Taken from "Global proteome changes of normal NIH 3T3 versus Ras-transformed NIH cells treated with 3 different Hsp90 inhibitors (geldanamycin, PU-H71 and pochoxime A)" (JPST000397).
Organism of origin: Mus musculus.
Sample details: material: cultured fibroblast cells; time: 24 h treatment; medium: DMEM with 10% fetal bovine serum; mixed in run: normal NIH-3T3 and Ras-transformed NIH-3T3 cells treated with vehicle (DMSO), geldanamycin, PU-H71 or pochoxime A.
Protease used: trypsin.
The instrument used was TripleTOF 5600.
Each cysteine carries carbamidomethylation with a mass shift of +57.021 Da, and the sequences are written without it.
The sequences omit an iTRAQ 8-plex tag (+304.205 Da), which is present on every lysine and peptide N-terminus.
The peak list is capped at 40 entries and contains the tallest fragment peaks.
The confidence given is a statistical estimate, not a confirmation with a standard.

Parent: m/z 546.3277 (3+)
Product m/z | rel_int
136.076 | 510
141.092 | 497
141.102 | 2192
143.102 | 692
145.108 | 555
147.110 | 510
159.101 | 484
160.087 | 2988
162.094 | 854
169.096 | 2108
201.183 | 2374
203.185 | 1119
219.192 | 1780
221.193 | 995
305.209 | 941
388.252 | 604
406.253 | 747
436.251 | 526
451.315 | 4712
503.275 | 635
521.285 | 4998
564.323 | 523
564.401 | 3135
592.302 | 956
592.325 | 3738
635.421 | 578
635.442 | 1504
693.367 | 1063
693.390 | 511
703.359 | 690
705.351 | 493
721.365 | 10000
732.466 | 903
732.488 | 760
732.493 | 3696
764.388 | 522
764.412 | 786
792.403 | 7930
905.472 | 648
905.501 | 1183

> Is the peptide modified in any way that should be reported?
None to report.

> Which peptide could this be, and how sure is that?
TDAEALPALK
Assignment confidence: 0.99

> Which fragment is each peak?
m/z 141.102: int PA-CO
m/z 169.096: int PA
m/z 406.253: b1
m/z 451.315: y1
m/z 503.275: b2-H2O
m/z 521.285: b2
m/z 564.323: a3
m/z 564.401: y2
m/z 592.325: b3
m/z 635.442: y3
m/z 693.367: a4
m/z 703.359: b4-H2O
m/z 721.365: b4
m/z 732.493: y4
m/z 764.412: a5
m/z 792.403: b5
m/z 905.501: b6

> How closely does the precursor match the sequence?
By calculation the m/z is 546.3292, which means an error of -2.7 ppm.

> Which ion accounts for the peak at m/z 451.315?
m/z 451.315 is labelled y1, which refers to the last residue (K), charge 1+.

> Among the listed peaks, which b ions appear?
b1, b2, b3, b4, b5 and b6.

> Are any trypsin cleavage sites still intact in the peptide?
None present.